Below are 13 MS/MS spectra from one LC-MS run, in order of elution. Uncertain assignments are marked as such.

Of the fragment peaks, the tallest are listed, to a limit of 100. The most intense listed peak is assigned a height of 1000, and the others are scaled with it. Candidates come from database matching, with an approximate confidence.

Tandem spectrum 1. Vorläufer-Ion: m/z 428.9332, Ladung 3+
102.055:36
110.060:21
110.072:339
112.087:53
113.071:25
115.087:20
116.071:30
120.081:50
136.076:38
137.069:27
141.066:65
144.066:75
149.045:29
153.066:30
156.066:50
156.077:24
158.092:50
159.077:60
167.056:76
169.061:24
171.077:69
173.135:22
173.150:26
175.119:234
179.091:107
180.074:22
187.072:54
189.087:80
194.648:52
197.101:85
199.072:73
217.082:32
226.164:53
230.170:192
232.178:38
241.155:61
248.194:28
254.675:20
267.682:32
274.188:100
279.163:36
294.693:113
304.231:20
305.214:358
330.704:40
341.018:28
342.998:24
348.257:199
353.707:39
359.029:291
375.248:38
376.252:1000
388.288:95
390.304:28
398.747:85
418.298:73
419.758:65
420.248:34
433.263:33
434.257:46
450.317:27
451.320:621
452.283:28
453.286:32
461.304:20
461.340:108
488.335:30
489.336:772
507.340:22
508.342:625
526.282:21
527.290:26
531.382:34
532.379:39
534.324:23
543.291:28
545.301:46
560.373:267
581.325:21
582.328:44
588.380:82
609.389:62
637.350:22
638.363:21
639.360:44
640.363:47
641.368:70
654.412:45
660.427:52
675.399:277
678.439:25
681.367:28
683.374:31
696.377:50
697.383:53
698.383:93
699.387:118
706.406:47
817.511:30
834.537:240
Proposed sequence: (tmtpro)-ALADTGK(tmtpro) at M+1 - probable, 95%
Mods: a TMTpro tag on the N-terminus and a TMTpro tag on K7
Theoretical neutral mass: 1282.7742 Da
Interpreted peaks: 141.066 (internal-TG-H2O); 159.077 (internal-TG); 187.072 (internal-AD); 189.087 (internal-DT-CO); 199.072 (internal-DT-H2O); 217.082 (internal-DT); 226.164 (y1^2); 254.675 (y2^2); 305.214 (whole tag); 348.257 (a1); 353.707 (y4-H2O^2); 376.252 (b1); 451.320 (y1); 461.340 (a2); 489.336 (b2); 508.342 (y2); 532.379 (a3); 560.373 (b3); 609.389 (y3); 675.399 (b4); 706.406 (y4-H2O)

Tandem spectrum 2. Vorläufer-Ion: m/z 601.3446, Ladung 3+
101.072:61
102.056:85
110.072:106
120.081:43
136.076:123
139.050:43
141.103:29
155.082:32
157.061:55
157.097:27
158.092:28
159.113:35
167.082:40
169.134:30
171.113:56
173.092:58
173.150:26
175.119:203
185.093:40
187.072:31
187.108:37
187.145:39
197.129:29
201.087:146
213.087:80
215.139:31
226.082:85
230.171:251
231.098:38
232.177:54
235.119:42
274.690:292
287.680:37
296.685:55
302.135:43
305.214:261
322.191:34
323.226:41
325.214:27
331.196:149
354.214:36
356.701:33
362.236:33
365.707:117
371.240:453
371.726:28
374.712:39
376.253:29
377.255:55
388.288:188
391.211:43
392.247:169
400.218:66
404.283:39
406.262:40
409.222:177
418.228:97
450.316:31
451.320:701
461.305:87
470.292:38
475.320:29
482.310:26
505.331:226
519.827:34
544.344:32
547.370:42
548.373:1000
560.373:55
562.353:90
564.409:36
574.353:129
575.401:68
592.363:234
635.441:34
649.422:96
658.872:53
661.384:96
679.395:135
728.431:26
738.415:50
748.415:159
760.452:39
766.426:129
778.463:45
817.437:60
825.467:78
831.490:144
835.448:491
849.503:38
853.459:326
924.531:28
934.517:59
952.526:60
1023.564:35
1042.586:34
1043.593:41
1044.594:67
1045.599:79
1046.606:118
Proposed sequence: (tmtpro)-SLSSSSVAETPK(tmtpro) at M+1 - secure, 99%
Mods: a TMTpro tag on the N-terminus and a TMTpro tag on K12
Theoretical neutral mass: 1800.0126 Da
Interpreted peaks: 102.056 (Imm-E); 159.113 (internal-SV-CO); 171.113 (internal-VA); 173.092 (internal-AE-CO); 187.108 (internal-SV); 201.087 (internal-AE); 213.087 (internal-ET-H2O); 231.098 (internal-ET); 274.690 (y2^2); 302.135 (internal-AET); 305.214 (whole tag); 325.214 (y3^2); 392.247 (b1); 451.320 (y1); 505.331 (b2); 548.373 (y2); 574.353 (b3-H2O); 592.363 (b3); 649.422 (y3); 661.384 (b4-H2O); 679.395 (b4); 748.415 (b5-H2O); 760.452 (y4-H2O); 766.426 (b5); 778.463 (y4); 825.467 (a6); 831.490 (y5-H2O); 835.448 (b6-H2O); 849.503 (y5); 853.459 (b6); 924.531 (a7); 934.517 (b7-H2O); 952.526 (b7); 1023.564 (b8)

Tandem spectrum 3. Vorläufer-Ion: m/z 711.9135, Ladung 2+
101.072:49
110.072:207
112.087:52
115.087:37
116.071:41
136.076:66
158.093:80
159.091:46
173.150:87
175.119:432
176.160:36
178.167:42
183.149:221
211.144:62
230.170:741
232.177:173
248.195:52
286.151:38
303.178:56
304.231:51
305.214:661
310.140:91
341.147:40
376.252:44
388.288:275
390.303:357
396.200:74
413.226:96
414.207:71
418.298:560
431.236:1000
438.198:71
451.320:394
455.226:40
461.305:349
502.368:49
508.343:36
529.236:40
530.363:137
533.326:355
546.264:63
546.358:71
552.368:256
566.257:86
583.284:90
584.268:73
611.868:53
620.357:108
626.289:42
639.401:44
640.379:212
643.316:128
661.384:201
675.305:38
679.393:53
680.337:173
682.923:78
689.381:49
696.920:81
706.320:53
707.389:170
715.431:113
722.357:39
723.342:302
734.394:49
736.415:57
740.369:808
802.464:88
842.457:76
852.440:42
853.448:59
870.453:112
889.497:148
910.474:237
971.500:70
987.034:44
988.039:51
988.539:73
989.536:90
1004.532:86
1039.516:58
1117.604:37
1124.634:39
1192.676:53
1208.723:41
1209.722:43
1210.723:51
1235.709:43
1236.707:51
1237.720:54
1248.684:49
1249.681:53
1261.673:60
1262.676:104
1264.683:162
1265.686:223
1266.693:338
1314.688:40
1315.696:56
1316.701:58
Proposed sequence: (tmtpro)-LDSSYTK(tmtpro) at M+1 - secure, 99%
Mods: a TMTpro tag on the N-terminus and a TMTpro tag on K7
Theoretical neutral mass: 1420.8059 Da
Interpreted peaks: 136.076 (Imm-Y); 305.214 (whole tag); 390.303 (a1); 418.298 (b1); 451.320 (y1); 533.326 (b2); 552.368 (y2); 620.357 (b3); 679.393 (a4); 689.381 (b4-H2O); 707.389 (b4); 715.431 (y3); 802.464 (y4); 842.457 (a5); 852.440 (b5-H2O); 853.448 (b5-H2O isotope); 870.453 (b5); 889.497 (y5); 971.500 (b6)

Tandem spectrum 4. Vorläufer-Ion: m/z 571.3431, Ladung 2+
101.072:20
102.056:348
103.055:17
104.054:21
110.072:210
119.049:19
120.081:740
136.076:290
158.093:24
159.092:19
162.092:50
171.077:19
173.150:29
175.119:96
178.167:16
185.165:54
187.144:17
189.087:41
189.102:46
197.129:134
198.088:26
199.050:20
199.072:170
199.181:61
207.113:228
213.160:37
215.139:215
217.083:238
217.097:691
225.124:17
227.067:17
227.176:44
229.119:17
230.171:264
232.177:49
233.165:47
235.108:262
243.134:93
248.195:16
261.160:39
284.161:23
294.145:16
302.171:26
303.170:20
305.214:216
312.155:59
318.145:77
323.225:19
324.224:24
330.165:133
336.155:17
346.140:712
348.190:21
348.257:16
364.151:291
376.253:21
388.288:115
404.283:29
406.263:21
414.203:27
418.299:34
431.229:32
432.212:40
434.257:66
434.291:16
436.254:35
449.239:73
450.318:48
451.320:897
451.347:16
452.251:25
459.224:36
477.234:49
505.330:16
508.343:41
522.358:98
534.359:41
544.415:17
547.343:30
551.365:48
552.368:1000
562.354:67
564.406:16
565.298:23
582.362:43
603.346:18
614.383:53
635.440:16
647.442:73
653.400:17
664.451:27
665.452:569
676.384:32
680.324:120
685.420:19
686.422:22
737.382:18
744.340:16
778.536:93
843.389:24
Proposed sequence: FSEILTK(tmtpro) - probable, 95%
Mods: a TMTpro tag on K7
Theoretical neutral mass: 1140.6715 Da
Interpreted peaks: 102.056 (Imm-E); 120.081 (Imm-F); 187.144 (internal-LT-CO); 189.087 (internal-SE-CO); 197.129 (internal-LT-H2O); 199.072 (internal-SE-H2O); 199.181 (internal-IL-CO); 207.113 (a2); 215.139 (internal-LT); 217.083 (internal-SE); 217.097 (b2-H2O); 225.124 (internal-EI-H2O); 227.176 (internal-IL); 235.108 (b2); 243.134 (internal-EI); 305.214 (whole tag); 312.155 (internal-SEI-H2O); 330.165 (internal-SEI); 336.155 (a3); 346.140 (b3-H2O); 364.151 (b3); 434.291 (y1-NH3); 449.239 (a4); 451.320 (y1); 459.224 (b4-H2O); 477.234 (b4); 534.359 (y2-H2O); 552.368 (y2); 647.442 (y3-H2O); 665.452 (y3); 778.536 (y4)

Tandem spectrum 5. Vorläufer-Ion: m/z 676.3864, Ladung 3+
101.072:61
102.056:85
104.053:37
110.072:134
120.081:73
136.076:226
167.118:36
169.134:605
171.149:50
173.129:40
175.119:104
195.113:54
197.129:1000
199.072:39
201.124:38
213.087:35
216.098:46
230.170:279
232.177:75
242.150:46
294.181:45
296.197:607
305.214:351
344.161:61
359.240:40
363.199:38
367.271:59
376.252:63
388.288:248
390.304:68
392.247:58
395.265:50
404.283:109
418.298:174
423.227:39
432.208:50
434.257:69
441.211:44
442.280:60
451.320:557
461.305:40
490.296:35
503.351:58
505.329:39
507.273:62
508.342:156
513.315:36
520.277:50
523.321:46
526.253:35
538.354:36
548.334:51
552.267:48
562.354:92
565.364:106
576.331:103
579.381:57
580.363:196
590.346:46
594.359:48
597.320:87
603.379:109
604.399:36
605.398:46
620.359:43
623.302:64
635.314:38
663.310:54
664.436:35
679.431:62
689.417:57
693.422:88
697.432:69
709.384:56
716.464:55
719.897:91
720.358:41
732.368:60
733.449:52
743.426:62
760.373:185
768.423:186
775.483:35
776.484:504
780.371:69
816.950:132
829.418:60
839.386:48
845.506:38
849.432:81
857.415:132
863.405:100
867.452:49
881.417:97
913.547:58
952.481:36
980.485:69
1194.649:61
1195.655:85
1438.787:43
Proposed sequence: (tmtpro)-SN(deam)GTDTVLQLNQK(tmtpro) - favoured, 75% or another sequence or form - outside chance, 25%
Interpreted peaks: 101.072 (Imm-Q); 305.214 (whole tag); 392.247 (b1); 451.320 (y1); 507.273 (b2); 562.354 (y2-NH3); 579.381 (y2); 693.422 (y3); 780.371 (b5); 863.405 (b6-H2O); 881.417 (b6); 980.485 (b7)

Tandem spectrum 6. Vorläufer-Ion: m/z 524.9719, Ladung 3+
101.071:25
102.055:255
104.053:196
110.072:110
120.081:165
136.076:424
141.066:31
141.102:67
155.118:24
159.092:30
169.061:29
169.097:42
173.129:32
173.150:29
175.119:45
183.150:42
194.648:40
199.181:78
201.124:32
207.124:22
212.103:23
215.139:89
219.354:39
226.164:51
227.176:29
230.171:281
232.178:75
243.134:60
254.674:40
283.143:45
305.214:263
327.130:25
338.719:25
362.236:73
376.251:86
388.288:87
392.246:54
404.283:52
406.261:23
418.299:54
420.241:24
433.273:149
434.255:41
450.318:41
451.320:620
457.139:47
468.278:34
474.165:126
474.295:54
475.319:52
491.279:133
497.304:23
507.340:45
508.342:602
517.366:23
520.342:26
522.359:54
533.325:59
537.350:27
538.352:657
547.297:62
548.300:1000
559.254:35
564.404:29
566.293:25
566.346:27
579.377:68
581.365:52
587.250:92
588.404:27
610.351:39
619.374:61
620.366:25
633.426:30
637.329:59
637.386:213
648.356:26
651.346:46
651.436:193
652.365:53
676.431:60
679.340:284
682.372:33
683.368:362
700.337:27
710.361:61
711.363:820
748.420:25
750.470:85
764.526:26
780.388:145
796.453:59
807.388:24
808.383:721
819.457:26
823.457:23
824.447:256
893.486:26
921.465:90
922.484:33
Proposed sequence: (tmtpro)-QDMEILSK(tmtpro) at M+1 - secure, 99%
Mods: a TMTpro tag on the N-terminus and a TMTpro tag on K8
Theoretical neutral mass: 1570.8886 Da
Interpreted peaks: 101.071 (Imm-Q); 102.055 (Imm-E); 104.053 (Imm-M); 226.164 (y1^2); 305.214 (whole tag); 433.273 (b1); 451.320 (y1); 520.342 (y2-H2O); 538.352 (y2); 548.300 (b2); 633.426 (y3-H2O); 651.346 (a3); 651.436 (y3); 679.340 (b3); 764.526 (y4); 780.388 (a4); 808.383 (b4); 921.465 (b5)

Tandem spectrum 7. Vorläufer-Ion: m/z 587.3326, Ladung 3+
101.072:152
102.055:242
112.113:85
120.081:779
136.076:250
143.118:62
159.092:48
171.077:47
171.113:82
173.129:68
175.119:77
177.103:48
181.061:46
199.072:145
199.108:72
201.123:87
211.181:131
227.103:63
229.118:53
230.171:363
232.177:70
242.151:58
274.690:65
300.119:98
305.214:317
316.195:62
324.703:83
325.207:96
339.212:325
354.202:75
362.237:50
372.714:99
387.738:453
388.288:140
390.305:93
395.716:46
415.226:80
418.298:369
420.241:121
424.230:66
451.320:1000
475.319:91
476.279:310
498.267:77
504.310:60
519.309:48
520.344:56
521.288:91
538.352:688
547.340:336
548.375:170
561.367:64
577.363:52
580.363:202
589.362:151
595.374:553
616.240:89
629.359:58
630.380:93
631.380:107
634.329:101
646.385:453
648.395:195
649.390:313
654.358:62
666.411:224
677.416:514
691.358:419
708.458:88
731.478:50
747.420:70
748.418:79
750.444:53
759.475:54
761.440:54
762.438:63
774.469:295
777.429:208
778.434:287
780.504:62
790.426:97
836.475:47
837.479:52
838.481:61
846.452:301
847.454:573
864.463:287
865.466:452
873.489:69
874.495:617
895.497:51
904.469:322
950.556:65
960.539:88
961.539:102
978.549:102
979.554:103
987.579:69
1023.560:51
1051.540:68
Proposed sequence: (tmtpro)-DVDGVGGFIGSK(tmtpro) at M+1 - secure, 99%
Mods: a TMTpro tag on the N-terminus and a TMTpro tag on K12
Theoretical neutral mass: 1757.9809 Da
Interpreted peaks: 120.081 (Imm-F); 305.214 (whole tag); 420.241 (b1); 451.320 (y1); 476.279 (y7-H2O^2); 519.309 (b2); 520.344 (y2-H2O); 538.352 (y2); 577.363 (y3-H2O); 595.374 (y3); 691.358 (b4); 708.458 (y4); 790.426 (b5); 847.454 (b6); 904.469 (b7); 1051.540 (b8)

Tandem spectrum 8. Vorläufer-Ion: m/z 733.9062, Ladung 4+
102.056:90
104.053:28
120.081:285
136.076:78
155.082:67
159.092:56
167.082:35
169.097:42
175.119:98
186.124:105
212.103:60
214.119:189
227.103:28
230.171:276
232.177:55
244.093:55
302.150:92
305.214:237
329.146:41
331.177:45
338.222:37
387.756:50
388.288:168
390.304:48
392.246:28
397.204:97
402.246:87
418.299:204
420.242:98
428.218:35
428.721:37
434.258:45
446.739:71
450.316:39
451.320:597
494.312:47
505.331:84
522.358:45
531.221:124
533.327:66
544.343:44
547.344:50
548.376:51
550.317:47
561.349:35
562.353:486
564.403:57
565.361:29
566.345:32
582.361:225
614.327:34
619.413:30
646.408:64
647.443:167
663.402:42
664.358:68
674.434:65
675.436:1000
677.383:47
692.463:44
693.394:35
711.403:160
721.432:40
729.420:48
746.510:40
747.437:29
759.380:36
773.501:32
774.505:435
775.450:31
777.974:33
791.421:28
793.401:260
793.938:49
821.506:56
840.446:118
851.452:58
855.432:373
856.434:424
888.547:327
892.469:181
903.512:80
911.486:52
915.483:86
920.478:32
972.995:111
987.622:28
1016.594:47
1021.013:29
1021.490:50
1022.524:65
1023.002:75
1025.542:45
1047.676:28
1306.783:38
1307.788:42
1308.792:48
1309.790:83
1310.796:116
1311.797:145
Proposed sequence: (tmtpro)-ISGLVNVDGADEK(tmtpro)NAEEMK(tmtpro) at M+1 - secure, 99%
Mods: a TMTpro tag on the N-terminus, a TMTpro tag on K13 and a TMTpro tag on K19
Theoretical neutral mass: 2930.5841 Da
Interpreted peaks: 102.056 (Imm-E); 104.053 (Imm-M); 186.124 (internal-VN-CO); 214.119 (internal-VN); 244.093 (internal-DGA); 305.214 (whole tag); 329.146 (internal-NVD); 390.304 (a1); 418.299 (b1); 451.320 (y1); 505.331 (b2); 544.343 (b3-H2O); 562.353 (b3); 582.361 (y2); 647.443 (a4); 675.436 (b4); 677.383 (internal-DEK(tmtpro)); 693.394 (y3-H2O); 711.403 (y3); 729.420 (y7^2); 746.510 (a5); 747.437 (internal-EK(tmtpro)NA); 774.505 (b5); 791.421 (internal-DEK(tmtpro)N); 793.938 (y8^2); 840.446 (y4); 851.452 (y9^2); 888.547 (b6); 911.486 (y5); 915.483 (y11^2); 972.995 (y12^2); 987.622 (b7); 1022.524 (y13^2)

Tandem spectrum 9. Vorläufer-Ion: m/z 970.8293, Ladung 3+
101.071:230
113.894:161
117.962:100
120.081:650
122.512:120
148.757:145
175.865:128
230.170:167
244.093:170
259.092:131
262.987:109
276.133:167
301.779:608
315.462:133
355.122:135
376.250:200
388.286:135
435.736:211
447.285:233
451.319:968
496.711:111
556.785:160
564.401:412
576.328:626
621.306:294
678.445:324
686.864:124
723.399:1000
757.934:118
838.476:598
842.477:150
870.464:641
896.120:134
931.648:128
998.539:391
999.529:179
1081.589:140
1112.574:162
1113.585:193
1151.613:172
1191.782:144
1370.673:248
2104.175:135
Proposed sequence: (tmtpro)-AAEFFQNEEVTTSANQC(cam)NLK(tmtpro) at M+1 - secure, 99%
Mods: a TMTpro tag on the N-terminus, carbamidomethylation on C17 and a TMTpro tag on K20
Theoretical neutral mass: 2908.4522 Da
Interpreted peaks: 101.071 (Imm-Q); 120.081 (Imm-F); 244.093 (internal-NE); 259.092 (internal-EE); 276.133 (internal-FQ); 376.250 (b1); 447.285 (b2); 451.319 (y1); 564.401 (y2); 576.328 (b3); 678.445 (y3); 723.399 (b4); 838.476 (y4); 842.477 (a5); 870.464 (b5); 998.539 (b6); 1112.574 (b7); 1113.585 (b7 isotope); 1151.613 (y7)

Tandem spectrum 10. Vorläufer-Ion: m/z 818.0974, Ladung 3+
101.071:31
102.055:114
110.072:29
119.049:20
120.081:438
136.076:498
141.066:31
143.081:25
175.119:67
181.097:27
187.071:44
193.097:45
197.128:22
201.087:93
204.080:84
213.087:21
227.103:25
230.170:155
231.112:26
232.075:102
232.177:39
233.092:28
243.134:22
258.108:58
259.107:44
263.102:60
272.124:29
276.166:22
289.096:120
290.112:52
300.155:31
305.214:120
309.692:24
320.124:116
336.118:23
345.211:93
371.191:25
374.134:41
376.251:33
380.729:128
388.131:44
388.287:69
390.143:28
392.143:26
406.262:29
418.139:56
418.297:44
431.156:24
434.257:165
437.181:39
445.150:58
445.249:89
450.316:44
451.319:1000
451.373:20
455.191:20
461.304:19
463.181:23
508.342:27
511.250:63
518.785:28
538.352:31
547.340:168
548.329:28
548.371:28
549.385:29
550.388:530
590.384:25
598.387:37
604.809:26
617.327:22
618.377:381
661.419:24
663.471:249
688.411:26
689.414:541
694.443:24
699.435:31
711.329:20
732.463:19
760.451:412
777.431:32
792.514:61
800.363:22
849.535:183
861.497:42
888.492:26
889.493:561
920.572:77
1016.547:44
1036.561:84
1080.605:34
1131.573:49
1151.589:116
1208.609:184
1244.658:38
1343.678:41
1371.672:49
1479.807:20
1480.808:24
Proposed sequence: (tmtpro)-ELAAAEFDGYC(cam)AGELVK(tmtpro) at M+1 - secure, 99%
Mods: a TMTpro tag on the N-terminus, carbamidomethylation on C11 and a TMTpro tag on K17
Theoretical neutral mass: 2450.2649 Da
Interpreted peaks: 102.055 (Imm-E); 120.081 (Imm-F); 136.076 (Imm-Y); 143.081 (internal-AA); 187.071 (internal-GE); 201.087 (internal-AE); 204.080 (internal-C(cam)A-CO); 232.075 (internal-C(cam)A); 243.134 (internal-EL); 258.108 (internal-AGE); 263.102 (internal-FD); 272.124 (internal-AAE); 289.096 (internal-C(cam)AG); 300.155 (internal-GEL); 305.214 (whole tag); 320.124 (internal-FDG); 336.118 (internal-DGY); 371.191 (internal-AGEL); 374.134 (internal-EFD-H2O); 392.143 (internal-EFD); 406.262 (a1); 418.139 (internal-C(cam)AGE); 434.257 (b1); 451.319 (y1); 463.181 (internal-AEFD); 547.340 (b2); 550.388 (y2); 590.384 (a3); 618.377 (b3); 661.419 (a4); 663.471 (y3); 689.414 (b4); 760.451 (b5); 792.514 (y4); 849.535 (y5); 861.497 (a6); 889.493 (b6); 920.572 (y6); 1036.561 (b7); 1080.605 (y7); 1151.589 (b8); 1208.609 (b9); 1343.678 (a10); 1371.672 (b10)

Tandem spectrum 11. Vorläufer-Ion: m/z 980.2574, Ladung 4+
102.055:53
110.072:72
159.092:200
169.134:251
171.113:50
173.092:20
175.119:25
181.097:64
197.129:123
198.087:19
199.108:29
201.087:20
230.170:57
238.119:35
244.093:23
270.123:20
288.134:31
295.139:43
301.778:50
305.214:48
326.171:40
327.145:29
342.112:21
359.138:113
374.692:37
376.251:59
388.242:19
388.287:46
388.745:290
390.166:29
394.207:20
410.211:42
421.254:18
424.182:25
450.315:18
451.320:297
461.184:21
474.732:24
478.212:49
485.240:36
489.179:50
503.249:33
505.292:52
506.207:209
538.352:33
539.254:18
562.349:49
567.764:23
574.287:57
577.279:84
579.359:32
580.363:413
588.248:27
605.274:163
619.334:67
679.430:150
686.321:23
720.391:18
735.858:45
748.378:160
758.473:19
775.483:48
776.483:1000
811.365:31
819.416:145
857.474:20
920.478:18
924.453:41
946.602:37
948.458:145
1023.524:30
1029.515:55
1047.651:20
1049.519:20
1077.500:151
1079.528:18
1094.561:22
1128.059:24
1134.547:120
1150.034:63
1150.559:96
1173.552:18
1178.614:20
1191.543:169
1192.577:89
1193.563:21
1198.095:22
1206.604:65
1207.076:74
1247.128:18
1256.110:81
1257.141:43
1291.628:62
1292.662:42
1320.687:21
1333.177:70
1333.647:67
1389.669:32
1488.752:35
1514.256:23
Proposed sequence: (tmtpro)-AENEAEEGGPTVTESDIQHIVATWTGIPVEK(tmtpro) at M+2 - secure, 99%
Mods: a TMTpro tag on the N-terminus and a TMTpro tag on K31
Theoretical neutral mass: 3915.0035 Da
Interpreted peaks: 102.055 (Imm-E); 110.072 (Imm-H); 159.092 (Imm-W); 169.134 (internal-PV-CO); 171.113 (internal-VA); 173.092 (internal-AT); 181.097 (internal-PT-H2O); 197.129 (internal-PV); 199.108 (internal-PT); 201.087 (internal-EA); 244.093 (internal-EN); 270.123 (internal-TW-H2O); 288.134 (internal-TW); 305.214 (whole tag); 326.171 (internal-PVE); 376.251 (b1); 388.745 (y4^2); 421.254 (internal-HIVA); 451.320 (y1); 505.292 (b2); 562.349 (y2-H2O); 580.363 (y2); 619.334 (b3); 679.430 (y3); 748.378 (b4); 758.473 (y4-H2O); 776.483 (y4); 819.416 (b5); 948.458 (b6); 1077.500 (b7); 1150.034 (b19^2); 1191.543 (b9); 1256.110 (b21^2); 1291.628 (b22^2); 1333.647 (b23-NH3^2)

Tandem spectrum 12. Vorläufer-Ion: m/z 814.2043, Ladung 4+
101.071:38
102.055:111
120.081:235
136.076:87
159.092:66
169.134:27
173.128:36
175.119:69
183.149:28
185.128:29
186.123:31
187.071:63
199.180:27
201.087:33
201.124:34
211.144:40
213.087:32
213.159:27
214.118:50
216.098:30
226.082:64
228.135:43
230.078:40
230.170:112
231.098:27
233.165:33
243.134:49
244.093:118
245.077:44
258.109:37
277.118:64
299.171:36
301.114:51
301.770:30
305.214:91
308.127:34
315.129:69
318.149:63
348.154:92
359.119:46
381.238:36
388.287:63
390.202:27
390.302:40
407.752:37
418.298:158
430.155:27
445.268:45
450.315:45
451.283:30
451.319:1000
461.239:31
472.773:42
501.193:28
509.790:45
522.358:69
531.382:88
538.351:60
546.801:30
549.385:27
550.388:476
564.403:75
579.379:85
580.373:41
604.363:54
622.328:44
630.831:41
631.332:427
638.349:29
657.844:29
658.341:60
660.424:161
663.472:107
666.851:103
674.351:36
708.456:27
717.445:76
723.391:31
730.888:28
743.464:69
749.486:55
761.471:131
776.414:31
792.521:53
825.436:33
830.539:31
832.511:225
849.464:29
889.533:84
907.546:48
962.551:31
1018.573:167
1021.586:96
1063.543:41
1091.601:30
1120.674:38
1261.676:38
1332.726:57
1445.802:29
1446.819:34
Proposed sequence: (tmtpro)-IIETAGENEALLFEALNVNDELVK(tmtpro) at M+1 - probable, 95%
Mods: a TMTpro tag on the N-terminus and a TMTpro tag on K24
Theoretical neutral mass: 3251.7786 Da
Interpreted peaks: 102.055 (Imm-E); 120.081 (Imm-F); 185.128 (internal-AL); 186.123 (internal-NV-CO); 187.071 (internal-GE); 201.087 (internal-EA); 213.087 (internal-ET-H2O); 213.159 (internal-LV); 214.118 (internal-NV); 216.098 (internal-EN-CO); 226.082 (internal-EN-H2O); 228.135 (internal-LN); 230.078 (internal-ND); 231.098 (internal-ET); 243.134 (internal-IE); 244.093 (internal-EN); 245.077 (internal-DE); 258.109 (internal-AGE); 277.118 (internal-FE); 299.171 (internal-ALN); 301.114 (internal-GEN); 305.214 (whole tag); 315.129 (internal-NEA); 348.154 (internal-FEA); 359.119 (internal-NDE); 390.202 (internal-LFE); 390.302 (a1); 418.298 (b1); 430.155 (internal-GENE); 445.268 (y5-H2O^2); 451.319 (y1); 461.239 (internal-LFEA); 531.382 (b2); 550.388 (y2); 660.424 (b3); 663.472 (y3); 743.464 (b4-H2O); 761.471 (b4); 792.521 (y4); 832.511 (b5); 889.533 (b6); 907.546 (y5); 1018.573 (b7); 1021.586 (y6)

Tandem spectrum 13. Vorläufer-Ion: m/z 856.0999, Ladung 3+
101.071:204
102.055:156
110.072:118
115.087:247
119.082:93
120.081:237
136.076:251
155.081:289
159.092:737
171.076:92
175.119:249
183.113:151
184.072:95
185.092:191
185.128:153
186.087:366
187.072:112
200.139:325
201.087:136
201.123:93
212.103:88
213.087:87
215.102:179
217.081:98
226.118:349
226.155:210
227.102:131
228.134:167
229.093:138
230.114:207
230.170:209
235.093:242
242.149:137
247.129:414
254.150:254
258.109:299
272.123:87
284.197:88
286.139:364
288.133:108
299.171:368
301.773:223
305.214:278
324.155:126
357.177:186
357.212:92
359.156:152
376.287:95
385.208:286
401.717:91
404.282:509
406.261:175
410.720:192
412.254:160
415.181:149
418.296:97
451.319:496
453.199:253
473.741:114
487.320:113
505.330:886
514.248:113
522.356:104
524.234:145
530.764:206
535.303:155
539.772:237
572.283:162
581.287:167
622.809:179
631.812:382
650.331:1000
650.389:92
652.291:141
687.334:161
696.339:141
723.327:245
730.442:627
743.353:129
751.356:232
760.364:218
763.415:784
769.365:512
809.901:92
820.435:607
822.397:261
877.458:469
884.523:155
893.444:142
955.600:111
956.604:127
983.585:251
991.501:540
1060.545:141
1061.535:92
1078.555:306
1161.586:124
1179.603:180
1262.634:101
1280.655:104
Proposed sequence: (tmtpro)-TEDLGGNSTTQEVVDAVIANLD at M+1 - favoured, 80% or (tmtpro)-TEDLGGNSTTQEVVDAVIAN(deam)LD - outside chance, 5%
Interpreted peaks for the leading candidate: 101.071 (Imm-Q); 102.055 (Imm-E); 228.134 (internal-LGG); 229.093 (internal-GGN); 247.129 (y2); 284.197 (internal-AVI); 286.139 (internal-DLG); 299.171 (internal-IAN); 305.214 (whole tag); 357.177 (internal-QEV); 359.156 (internal-TQE); 385.208 (internal-VVDA); 406.261 (b1); 412.254 (internal-IANL); 415.181 (y4-NH3); 535.303 (b2); 650.331 (b3); 763.415 (b4); 820.435 (b5); 877.458 (b6); 991.501 (b7)

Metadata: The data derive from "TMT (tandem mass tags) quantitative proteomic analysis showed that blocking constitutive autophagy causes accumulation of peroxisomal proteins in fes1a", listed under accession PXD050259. Species: Arabidopsis thaliana. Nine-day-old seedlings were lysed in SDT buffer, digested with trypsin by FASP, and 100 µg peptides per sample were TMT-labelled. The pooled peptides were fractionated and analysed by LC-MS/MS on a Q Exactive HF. Sample details: material: seedlings; medium: MS solid medium. Proteins were digested with trypsin. Fragmentation was carried out by HCD, with Q Exactive HF as the instrument.